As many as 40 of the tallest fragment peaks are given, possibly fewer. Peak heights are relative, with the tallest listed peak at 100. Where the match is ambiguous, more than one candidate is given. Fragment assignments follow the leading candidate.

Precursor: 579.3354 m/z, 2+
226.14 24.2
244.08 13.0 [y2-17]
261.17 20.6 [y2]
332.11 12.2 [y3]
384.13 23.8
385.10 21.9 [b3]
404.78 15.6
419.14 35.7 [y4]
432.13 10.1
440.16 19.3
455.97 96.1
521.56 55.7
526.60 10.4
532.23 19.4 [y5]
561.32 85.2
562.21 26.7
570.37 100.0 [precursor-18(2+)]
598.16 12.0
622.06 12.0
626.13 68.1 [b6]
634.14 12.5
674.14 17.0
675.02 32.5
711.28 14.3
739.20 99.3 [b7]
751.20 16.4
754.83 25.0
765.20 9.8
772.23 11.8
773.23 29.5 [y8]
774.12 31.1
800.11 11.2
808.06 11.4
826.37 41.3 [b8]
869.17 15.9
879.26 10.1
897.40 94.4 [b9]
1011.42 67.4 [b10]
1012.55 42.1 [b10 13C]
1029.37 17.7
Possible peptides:
* RVEAGILSANK 0.99
Formula: C49H88N16O16
Calculated mass: 1156.6564 Da
Share of listed intensity explained: 51%
Observed mass: 1156.656 Da

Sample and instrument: The protease used was trypsin. How were the spectra acquired? On Orbitrap Fusion Lumos, using CID. The fragment scans are low resolution (about ±0.5 m/z).